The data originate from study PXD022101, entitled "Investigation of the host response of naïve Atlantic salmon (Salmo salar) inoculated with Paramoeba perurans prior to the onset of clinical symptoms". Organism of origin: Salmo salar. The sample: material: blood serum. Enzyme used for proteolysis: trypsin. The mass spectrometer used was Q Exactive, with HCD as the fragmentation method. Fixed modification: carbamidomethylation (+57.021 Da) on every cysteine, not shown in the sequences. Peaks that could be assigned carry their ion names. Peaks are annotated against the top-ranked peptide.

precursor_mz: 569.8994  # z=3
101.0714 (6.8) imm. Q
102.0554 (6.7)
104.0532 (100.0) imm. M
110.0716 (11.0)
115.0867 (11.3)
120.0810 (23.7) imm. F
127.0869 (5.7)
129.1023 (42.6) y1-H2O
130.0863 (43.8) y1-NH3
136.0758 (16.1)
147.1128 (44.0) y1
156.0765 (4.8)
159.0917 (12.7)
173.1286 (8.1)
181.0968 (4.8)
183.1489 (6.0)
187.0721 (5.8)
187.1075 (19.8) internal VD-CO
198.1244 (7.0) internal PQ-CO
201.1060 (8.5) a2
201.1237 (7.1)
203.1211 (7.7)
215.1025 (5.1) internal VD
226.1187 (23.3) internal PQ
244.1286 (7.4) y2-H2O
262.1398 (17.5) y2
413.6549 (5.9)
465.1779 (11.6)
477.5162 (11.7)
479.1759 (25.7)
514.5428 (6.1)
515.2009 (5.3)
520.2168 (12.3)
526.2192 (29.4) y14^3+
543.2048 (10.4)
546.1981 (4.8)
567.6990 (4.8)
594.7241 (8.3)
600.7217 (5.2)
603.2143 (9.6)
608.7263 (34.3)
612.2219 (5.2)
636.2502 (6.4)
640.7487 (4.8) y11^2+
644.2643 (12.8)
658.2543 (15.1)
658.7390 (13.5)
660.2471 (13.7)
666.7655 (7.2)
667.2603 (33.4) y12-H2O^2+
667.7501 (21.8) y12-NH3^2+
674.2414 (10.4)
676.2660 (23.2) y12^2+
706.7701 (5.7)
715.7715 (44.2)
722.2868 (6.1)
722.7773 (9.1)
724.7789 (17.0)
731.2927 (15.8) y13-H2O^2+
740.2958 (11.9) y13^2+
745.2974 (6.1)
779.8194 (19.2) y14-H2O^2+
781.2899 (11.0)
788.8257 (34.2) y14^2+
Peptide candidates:
1. MPQASFQEMAGMVDK with a calcium ion in place of two protons (+37.947 Da) (unlocalised), toss-up
Precursor neutral mass: 1706.676 Da